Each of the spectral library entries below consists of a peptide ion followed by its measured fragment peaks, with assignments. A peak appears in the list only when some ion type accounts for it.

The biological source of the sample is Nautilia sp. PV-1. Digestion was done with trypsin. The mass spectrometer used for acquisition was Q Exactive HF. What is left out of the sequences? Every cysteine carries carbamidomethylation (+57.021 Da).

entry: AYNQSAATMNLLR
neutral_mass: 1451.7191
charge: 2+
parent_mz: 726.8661
mz_array: [136.08,175.12,207.11,243.11,646.37,747.42,818.45,889.49,976.52,1104.58,1218.63]
intensity_array: [74,22,71,37,32,72,100,84,100,75,35]
annotation: ["Imm-Y","y1","a2","int(NQ)","y5","y6","y7","y8","y9","y10","y11"]
How sure: 99%

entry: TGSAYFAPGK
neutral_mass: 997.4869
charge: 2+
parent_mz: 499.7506
mz_array: [120.08,129.10,130.09,131.08,136.08,147.11,159.08,169.10,186.12,187.11,204.13,228.10,246.11,283.18,299.13,301.19,311.14,341.68,372.22,382.18,519.29,682.35,753.39,840.42,897.45]
intensity_array: [10,37,13,20,37,21,31,3,3,4,10,14,9,10,5,100,4,3,23,3,19,19,11,6,5]
annotation: ["Imm-F","y1-H2O","y1-NH3","a2","Imm-Y","y1","b2","int(AP)","y2-H2O","y2-NH3","y2","b3-H2O","b3","y3-H2O","b4-H2O","y3","int(YF)","y6^2+","y4","int(AYF)","y5","y6","y7","y8","y9"]
How sure: 99%

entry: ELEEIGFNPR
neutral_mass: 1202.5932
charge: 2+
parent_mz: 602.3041
mz_array: [102.06,120.08,175.12,215.14,225.12,231.10,241.08,243.13,255.14,259.09,272.17,354.16,369.19,372.18,386.21,483.21,501.22,533.28,573.28,590.30,703.39,814.42,832.43,943.46,961.47]
intensity_array: [11,3,4,47,18,3,16,14,9,25,16,19,5,9,11,6,5,13,1,100,41,5,30,4,33]
annotation: ["a1","Imm-F","y1","a2","b2-H2O","int(EE-CO)","int(EE-H2O)","b2","y2-NH3","int(EE)","y2","b3-H2O","y3-NH3","b3","y3","b4-H2O","b4","y4","y5-NH3","y5","y6","y7-H2O","y7","y8-H2O","y8"]
How sure: 99%